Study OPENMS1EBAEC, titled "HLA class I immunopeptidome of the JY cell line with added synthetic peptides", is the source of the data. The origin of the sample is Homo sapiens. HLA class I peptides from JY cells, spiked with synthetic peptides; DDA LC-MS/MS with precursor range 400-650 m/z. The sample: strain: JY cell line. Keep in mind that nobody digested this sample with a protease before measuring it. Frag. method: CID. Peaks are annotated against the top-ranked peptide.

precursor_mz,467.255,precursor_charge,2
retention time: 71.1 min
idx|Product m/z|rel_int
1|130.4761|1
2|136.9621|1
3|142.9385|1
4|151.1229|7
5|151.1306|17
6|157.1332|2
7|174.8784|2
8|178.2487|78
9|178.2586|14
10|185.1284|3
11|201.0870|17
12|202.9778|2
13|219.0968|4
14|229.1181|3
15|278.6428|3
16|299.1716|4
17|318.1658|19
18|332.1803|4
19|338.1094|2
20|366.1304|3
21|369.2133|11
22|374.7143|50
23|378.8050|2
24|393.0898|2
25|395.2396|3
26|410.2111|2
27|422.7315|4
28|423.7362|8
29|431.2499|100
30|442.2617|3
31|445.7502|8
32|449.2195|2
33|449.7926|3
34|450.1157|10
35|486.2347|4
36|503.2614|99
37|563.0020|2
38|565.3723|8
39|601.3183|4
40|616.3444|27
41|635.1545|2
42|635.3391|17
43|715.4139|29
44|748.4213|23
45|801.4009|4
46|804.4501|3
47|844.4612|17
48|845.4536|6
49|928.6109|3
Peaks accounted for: 219.0968 [y2 +EA], 318.1658 [y3 +V], 431.2499 [y4 +L], 635.3391 [y6 +GF], 299.1716 [b3 +GLQ], 503.2614 [b5 +GF], 616.3444 [b6 +L], 715.4139 [b7 +V], 844.4612 [b8 +E], 201.0870 [y2-H2O], 486.2347 [b5-NH3], 229.1181 [internal VE]
Peptide: GLQGFLVEA (fairly high)
Formula: C43H68N10O13 | Matched intensity: 53% | Cleavages seen: 5 of 8 | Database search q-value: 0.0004 | Organism: Homo sapiens | Measured neutral mass: 932.495 Da | Residues the ladder does not order: G1-Q3, G4-F5